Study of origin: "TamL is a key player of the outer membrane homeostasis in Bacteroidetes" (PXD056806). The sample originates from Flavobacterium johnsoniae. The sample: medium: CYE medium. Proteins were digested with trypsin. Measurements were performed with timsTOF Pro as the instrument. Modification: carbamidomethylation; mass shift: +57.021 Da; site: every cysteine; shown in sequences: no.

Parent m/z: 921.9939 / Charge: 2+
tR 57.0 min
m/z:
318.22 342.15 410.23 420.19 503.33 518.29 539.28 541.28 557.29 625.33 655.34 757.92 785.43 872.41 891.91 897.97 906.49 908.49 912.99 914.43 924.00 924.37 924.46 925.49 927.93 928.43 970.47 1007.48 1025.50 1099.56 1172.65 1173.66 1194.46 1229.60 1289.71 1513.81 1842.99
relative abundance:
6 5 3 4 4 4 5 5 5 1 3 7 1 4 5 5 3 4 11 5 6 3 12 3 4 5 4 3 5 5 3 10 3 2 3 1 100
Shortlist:
- ESLNLNPEQTTLLDKK (90%)
Mods: none
Elemental formula: C79H135N21O29
Matched intensity: 52%
Cleavages seen: 5 of 15
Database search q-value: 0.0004
Species: Flavobacterium johnsoniae
Measured neutral mass: 1841.973 Da
Order not fixed by the main ion series: E1-L3, N4-L5, P7-Q9, T10-L12, L13-K16
Identified fragments:
- 1842.99: precursor
- 912.99: precursor-H2O++
- 539.28: b(5)-H2O
- 557.29: b(5)
- 1025.50: b(9)
- 503.33: y(4)
- 1172.65: y(10)
- 1007.48: b(9)-H2O
- 1513.81: y(13)